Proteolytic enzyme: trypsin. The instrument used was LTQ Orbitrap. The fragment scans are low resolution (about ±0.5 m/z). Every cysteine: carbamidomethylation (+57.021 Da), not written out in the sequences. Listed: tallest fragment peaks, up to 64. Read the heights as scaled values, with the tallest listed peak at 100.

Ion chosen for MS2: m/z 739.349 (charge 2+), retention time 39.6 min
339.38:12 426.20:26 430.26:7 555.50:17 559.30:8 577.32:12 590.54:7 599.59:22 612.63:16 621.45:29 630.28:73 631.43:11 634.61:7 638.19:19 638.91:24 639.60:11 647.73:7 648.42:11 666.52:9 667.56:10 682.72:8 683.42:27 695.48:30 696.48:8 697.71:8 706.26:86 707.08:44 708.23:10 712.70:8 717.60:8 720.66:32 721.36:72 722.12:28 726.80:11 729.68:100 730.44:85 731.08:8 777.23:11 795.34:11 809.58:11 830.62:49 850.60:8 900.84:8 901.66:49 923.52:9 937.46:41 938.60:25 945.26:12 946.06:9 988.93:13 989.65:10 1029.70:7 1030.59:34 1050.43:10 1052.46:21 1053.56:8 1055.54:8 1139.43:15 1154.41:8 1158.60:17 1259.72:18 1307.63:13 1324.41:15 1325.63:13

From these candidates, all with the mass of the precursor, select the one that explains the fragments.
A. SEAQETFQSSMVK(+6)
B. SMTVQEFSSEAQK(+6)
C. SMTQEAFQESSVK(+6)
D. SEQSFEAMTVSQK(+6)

Candidate C.

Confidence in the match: confident, 99%
Assignments: 339.38 = y3, 426.20 = y4, 555.50 = y5, 683.42 = y6, 830.62 = y7, 901.66 = y8, 1030.59 = y9, 1158.60 = y10, 1259.72 = y11, 577.32 = b5, 648.42 = b6, 795.34 = b7, 923.52 = b8, 1052.46 = b9, 1139.43 = b10, 430.26 = b4-H2O, 559.30 = b5-H2O, 1307.63 = b12-H2O, 630.28 = b6-H2O or y11++, 1053.56 = b9 isotope